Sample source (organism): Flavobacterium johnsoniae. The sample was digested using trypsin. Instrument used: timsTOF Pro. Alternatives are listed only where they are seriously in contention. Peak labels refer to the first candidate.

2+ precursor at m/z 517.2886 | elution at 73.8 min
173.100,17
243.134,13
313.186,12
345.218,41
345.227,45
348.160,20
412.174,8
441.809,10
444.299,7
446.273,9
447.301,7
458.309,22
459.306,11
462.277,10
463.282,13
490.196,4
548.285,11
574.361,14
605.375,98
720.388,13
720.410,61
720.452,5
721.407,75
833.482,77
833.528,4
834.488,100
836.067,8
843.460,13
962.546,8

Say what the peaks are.
243.134	int. EL
345.227	y3
458.309	y4
605.375	y5
720.410	y6
833.482	y7
962.546	y8

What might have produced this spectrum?
1. AELDFLLGR (prob. 99%)